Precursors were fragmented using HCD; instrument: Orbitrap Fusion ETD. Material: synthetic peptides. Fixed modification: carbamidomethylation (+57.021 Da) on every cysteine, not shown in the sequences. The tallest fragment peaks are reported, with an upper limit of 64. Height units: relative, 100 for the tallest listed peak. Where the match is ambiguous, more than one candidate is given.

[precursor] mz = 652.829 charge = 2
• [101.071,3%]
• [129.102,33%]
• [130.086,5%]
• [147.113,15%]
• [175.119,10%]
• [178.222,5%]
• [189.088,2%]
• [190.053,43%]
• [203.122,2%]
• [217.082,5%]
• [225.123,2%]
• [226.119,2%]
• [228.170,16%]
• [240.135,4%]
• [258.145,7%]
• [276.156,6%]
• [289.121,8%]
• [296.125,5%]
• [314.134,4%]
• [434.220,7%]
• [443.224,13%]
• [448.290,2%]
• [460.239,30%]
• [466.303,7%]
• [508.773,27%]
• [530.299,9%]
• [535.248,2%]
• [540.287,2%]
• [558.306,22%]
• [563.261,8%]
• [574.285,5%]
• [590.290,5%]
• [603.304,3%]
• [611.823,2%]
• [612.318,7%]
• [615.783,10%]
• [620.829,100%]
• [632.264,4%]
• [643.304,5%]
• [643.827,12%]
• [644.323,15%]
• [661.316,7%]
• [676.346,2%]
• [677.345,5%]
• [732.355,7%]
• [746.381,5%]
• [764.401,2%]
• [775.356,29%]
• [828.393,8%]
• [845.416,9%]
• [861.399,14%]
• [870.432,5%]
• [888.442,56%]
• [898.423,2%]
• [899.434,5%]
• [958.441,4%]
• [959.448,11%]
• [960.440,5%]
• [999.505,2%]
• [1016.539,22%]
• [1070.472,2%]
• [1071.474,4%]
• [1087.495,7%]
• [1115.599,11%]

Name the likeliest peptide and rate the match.
(ac)-M(ox)VKLNSNPSEK [99%]

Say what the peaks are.
147.113: y1, 276.156: y2, 460.239: y4, 574.285: y5, 661.316: y6, 775.356: y7, 888.442: y8, 1016.539: y9, 508.773: y9^2+, 1115.599: y10, 558.306: y10^2+, 190.053: b1, 289.121: b2, 530.299: b4, 845.416: b7, 129.102: y1-H2O, 130.086: y1-NH3, 258.145: y2-H2O, 643.304: y6-H2O, 870.432: y8-H2O, 999.505: y9-NH3, 225.123: b2-CH4SO, 466.303: b4-CH4SO, 828.393: b7-NH3, 620.829: prec-CH4SO^2+, 643.827: prec-H2O^2+, 189.088: int. SE-CO, 217.082: int. SE, 228.170: int. VK, 296.125: int. PSE-H2O, 314.134: int. PSE, 644.323: prec-H2O^2+ M+1

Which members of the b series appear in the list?
b1, b2, b4 and b7.